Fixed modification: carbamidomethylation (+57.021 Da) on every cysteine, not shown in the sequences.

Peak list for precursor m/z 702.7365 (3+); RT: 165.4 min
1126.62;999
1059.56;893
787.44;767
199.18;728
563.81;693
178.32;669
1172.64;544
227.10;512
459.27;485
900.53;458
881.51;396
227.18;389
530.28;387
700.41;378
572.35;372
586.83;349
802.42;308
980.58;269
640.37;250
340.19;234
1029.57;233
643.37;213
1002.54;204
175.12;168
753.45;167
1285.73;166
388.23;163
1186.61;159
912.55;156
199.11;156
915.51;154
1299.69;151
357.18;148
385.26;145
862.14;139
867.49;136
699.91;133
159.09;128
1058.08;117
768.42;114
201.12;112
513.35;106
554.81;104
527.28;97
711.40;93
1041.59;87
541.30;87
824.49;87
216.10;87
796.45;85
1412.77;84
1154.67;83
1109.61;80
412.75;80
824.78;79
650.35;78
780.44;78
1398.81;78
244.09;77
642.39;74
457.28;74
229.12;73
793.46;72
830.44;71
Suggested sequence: VGIEQLIAGVPELSQLANVR
Chance of being right: 50%
Other candidates: VGIEQLIAGVPELSQIANVR [50%]
The I/L forms fit the peaks equally well.
Fragment matches (top candidate):
* 175.12 = y1
* 388.23 = y3
* 459.27 = y4
* 572.35 = y5
* 700.41 = y6
* 787.44 = y7
* 900.53 = y8
* 1029.57 = y9
* 1126.62 = y10
* 563.81 = y10++
* 527.28 = b5
* 640.37 = b6
* 753.45 = b7
* 824.49 = b8
* 881.51 = b9
* 980.58 = b10
* 554.81 = y10-H2O++
* 199.11 = internal-PE-CO
* 199.18 = internal-LI-CO
* 201.12 = internal-LS
* 216.10 = internal-SQ
* 227.10 = internal-PE
* 227.18 = internal-LI
* 340.19 = internal-PEL

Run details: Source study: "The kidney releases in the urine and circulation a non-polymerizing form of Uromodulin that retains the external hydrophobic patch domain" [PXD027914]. Sample conditions: organism: Homo sapiens; method: Orbitrap Fusion Lumos, trypsin digest, EThcD. Cleavage enzyme: trypsin. Fragmentation | HCD.